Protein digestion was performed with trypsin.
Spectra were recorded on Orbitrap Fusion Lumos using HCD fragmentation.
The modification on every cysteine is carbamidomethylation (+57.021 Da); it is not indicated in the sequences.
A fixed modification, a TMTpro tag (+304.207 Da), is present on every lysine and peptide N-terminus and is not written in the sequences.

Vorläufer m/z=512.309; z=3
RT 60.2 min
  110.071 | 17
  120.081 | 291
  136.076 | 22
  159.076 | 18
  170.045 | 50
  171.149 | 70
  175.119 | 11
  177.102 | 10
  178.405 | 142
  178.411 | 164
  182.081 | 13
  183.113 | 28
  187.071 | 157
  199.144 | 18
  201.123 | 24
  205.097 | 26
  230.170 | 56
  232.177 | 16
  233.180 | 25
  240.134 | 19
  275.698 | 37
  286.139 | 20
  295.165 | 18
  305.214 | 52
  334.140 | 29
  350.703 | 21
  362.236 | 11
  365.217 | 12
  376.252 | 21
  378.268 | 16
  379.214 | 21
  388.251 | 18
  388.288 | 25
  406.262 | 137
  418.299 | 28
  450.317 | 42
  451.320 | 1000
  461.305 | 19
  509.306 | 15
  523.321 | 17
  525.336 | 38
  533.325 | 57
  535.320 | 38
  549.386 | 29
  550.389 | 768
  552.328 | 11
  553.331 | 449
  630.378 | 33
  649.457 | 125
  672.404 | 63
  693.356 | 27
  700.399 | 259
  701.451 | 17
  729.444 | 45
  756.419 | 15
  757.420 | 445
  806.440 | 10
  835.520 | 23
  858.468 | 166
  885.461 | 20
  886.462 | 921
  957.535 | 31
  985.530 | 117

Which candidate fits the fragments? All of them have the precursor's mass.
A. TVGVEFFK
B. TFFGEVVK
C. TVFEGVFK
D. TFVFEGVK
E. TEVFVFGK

B: TFFGEVVK. The b and y ions that match come to 2 for A, 11 for B, 2 for C, 6 for D and 2 for E.

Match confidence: 99%
Explained peaks: 451.320 = y1 | 550.389 = y2 | 275.698 = y2++ | 649.457 = y3 | 835.520 = y5 | 406.262 = b1 | 553.331 = b2 | 700.399 = b3 | 757.420 = b4 | 886.462 = b5 | 985.530 = b6 | 535.320 = b2-H2O | 378.268 = a1 | 525.336 = a2 | 672.404 = a3 | 858.468 = a5 | 957.535 = a6 | 159.076 = int(GE-CO) | 171.149 = int(VV-CO) | 177.102 = int(FG-CO) | 187.071 = int(GE) | 199.144 = int(VV) | 205.097 = int(FG) | 286.139 = int(GEV) | 334.140 = int(FGE) | 120.081 = immonium F | 305.214 = whole tag